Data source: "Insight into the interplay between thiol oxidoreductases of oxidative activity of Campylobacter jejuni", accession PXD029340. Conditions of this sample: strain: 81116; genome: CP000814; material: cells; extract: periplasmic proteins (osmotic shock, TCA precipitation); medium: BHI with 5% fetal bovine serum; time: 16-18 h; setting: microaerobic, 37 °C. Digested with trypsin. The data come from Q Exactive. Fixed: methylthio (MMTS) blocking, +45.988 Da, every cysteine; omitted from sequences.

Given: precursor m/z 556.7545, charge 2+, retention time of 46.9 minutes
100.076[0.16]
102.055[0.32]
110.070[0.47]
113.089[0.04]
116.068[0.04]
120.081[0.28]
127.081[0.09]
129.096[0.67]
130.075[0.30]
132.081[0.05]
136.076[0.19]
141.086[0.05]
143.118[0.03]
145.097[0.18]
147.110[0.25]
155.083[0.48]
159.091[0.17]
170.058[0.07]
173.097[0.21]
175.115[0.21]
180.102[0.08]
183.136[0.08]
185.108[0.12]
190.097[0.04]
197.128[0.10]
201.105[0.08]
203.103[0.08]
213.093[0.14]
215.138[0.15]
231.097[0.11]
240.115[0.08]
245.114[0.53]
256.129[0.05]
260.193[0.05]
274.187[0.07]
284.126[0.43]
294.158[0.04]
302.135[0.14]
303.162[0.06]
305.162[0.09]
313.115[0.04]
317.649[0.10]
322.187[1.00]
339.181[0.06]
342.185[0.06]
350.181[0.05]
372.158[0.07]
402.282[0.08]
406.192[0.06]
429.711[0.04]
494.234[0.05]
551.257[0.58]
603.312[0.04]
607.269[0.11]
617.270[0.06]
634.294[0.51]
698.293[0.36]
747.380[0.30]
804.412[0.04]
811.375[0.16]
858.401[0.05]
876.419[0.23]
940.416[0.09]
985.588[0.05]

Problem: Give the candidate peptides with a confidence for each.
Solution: ATEIM[+15.9949]GGDFR, 0.99

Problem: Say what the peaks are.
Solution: Imm-E (102.055); Imm-F (120.081); a2+ (145.097); b2-H2O+ (155.083); b3-H2O+ (284.126); b3+ (302.135); y2-NH3+ (305.162); y2+ (322.187); y7++ (406.192); y4+ (494.234); y5+ (551.257); y6-CH4SO+ (634.294); y6+ (698.293); y7-CH4SO+ (747.380); y7+ (811.375); y8-CH4SO+ (876.419); y8+ (940.416)

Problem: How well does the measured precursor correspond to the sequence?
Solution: The m/z calculates to 556.7557, so the error is -2.1 ppm.

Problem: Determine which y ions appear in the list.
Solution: y2, y4, y5, y6, y7 and y8.